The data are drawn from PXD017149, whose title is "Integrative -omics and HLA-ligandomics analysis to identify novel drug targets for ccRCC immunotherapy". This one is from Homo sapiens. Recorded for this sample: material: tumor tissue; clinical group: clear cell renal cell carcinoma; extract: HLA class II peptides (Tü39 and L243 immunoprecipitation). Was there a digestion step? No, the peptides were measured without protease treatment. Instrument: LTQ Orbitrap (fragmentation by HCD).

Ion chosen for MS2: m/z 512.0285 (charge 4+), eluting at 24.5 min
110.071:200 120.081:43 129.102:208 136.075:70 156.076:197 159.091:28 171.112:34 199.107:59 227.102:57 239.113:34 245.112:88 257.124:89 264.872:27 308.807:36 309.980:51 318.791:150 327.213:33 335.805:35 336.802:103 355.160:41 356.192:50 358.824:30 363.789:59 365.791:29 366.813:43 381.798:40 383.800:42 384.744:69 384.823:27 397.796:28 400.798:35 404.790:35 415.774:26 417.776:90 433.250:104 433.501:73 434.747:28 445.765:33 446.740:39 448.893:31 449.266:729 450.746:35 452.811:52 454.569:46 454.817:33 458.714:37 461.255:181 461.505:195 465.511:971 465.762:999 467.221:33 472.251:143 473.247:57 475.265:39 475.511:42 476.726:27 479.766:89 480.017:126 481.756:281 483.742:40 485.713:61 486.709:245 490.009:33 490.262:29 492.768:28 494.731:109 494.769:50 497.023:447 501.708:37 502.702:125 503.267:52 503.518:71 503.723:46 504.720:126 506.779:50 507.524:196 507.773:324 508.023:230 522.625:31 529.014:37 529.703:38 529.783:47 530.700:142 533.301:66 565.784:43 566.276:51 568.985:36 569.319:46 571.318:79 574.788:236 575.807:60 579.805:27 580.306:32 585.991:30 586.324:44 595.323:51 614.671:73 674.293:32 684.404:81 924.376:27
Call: ADHRFLRHDGRLVARPE
Confidence: good
Modifications: none
Molecular formula: C88H141N33O24
Precursor mass error: +1.1 ppm
Cleavages seen: 8 of 16
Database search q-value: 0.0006
Protein's organism: Homo sapiens
Residues the ladder does not order: A1-D2, H3-R4, F5-H8, G10-R11, A14-R15, P16-E17
Ions assigned:
245.11  y2
472.25  y4
571.32  y5
684.40  y6
449.27  y8(2+)
506.78  y9(2+)
522.63  y13(3+)
465.51  y15(4+)
574.79  b9(2+)
454.57  b11(3+)
227.10  y2-18
565.78  b9-18(2+)
566.28  b9-17(2+)
507.52  precursor-18(4+)
507.77  precursor-17(4+)
327.21  GRL internal
110.07  imm H
120.08  imm F
465.76  y15(4+) M+1
508.02  precursor-17(4+) M+1